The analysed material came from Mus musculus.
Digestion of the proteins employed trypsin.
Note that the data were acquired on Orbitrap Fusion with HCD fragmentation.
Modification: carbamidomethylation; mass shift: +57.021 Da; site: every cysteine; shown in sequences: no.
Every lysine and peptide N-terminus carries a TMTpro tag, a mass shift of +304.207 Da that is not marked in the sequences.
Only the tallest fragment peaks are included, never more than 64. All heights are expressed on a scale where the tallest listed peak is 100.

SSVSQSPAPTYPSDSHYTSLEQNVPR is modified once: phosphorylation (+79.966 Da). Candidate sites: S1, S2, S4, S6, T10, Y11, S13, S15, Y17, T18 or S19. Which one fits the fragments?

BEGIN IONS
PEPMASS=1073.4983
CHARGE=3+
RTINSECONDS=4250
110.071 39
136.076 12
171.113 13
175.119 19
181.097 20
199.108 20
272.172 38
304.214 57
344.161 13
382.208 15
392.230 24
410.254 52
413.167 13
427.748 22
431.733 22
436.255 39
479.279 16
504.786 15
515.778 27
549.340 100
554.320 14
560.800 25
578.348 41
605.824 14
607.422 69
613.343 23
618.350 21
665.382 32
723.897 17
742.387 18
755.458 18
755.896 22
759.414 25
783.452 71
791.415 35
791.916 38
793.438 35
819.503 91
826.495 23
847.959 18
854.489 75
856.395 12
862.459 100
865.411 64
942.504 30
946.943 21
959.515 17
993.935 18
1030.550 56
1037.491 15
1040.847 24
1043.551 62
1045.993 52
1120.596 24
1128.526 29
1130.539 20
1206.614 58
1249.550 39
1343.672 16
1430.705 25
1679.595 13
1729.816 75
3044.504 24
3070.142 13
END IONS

The evidence from b4 at 665.382 and b5 at 793.438 fits S6 and not S4. Ion evidence (b3 at 578.348, b4 at 665.382 and b5 at 793.438) fits S6, not S2. Take y18++ at 1045.993 and b8 at 1128.526: this evidence fits S6 and not T10. With the modification at S6, the peptide reads SSVSQS(ph)PAPTYPSDSHYTSLEQNVPR.

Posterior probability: 0.99
Fragment ions:
imm H: 110.071
imm Y: 136.076
int(PT-CO): 171.113
y1: 175.119
int(PT-H2O): 181.097
int(PT): 199.108
y2: 272.172
b2: 479.279
b3: 578.348
y5: 613.343
b4: 665.382
y6: 742.387
b5: 793.438
b6-H3PO4: 862.459
y15++: 865.411
y8: 942.504
y16++: 946.943
b7-H3PO4: 959.515
b8-H3PO4: 1030.550
p-H3PO4+++: 1040.847
y9: 1043.551
y18++: 1045.993
b8: 1128.526
y10: 1206.614
y11: 1343.672
y12: 1430.705
y15: 1729.816